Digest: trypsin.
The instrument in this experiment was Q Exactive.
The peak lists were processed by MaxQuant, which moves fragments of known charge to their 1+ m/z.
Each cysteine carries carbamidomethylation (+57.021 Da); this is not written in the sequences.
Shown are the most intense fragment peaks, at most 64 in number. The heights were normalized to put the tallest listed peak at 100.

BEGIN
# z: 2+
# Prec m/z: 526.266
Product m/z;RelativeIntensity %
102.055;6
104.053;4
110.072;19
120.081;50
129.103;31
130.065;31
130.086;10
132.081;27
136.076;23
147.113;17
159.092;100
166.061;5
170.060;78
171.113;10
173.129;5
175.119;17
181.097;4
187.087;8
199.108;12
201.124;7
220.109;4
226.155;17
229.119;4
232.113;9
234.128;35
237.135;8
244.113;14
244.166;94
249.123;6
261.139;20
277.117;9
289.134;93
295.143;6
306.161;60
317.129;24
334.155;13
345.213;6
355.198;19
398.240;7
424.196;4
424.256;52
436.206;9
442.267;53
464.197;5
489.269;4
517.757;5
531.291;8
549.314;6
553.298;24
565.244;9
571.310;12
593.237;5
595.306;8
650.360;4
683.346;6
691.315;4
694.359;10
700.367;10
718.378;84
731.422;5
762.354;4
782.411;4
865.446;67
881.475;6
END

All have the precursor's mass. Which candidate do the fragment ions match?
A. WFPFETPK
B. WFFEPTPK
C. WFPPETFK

Best fit: B

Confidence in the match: almost certain, 99%
Fragment annotation: y1 +K at 147.113; y2 +P at 244.166; y3 +T at 345.213; y4 +P at 442.267; y5 +E at 571.310; y6 +F at 718.378; y7 +F at 865.446; b2 +WF at 334.155; y1-H2O at 129.103; y1-NH3 at 130.086; y2-H2O at 226.155; y4-H2O at 424.256; y5-H2O at 553.298; y6-H2O at 700.367; a2 at 306.161; parent-NH3++ at 517.757; int PT-CO at 171.113; int PT-H2O at 181.097; int PT at 199.108; int FE-CO at 249.123; int FE at 277.117; int FF at 295.143; immonium E at 102.055; immonium F at 120.081; immonium W at 159.092